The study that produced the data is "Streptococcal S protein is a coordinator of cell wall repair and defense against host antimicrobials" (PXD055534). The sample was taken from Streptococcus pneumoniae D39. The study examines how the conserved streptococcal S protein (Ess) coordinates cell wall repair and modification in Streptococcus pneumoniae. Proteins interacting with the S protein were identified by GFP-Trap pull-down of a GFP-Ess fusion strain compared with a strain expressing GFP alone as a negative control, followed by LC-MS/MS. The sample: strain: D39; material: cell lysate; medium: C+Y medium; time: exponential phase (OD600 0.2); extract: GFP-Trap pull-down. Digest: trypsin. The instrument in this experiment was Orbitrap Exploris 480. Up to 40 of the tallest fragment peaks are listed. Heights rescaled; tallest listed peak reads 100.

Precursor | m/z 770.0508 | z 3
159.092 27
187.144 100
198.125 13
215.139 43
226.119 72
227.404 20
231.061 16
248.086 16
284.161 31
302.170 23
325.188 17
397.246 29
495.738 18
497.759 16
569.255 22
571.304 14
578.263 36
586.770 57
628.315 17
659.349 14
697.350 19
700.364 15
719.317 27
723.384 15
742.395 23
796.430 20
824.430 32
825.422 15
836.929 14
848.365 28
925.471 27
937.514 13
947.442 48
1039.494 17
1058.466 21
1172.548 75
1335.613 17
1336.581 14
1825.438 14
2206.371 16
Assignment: TISIWGTTLYPQVEDKVEND
Match probability: 90%
Formula: C103H158N24O36; Precursor error: +1.5 ppm; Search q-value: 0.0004; Organism: Streptococcus pneumoniae; Neutral mass: 2307.131 Da
Assignments:
187.144  a2
1172.548  y10
226.119  int(PQ)
586.770  y10++
947.442  y8
215.139  b2
578.263  y10-NH3++
284.161  b3-H2O
397.246  b4-H2O
848.365  y7
719.317  y6
159.092  Imm-W
302.170  b3
569.255  int(PQVED)
1058.466  y9-NH3
697.350  int(PQVEDK)
1335.613  y11
325.188  int(PQV)
248.086  y2
231.061  y2-NH3
198.125  int(PQ-CO)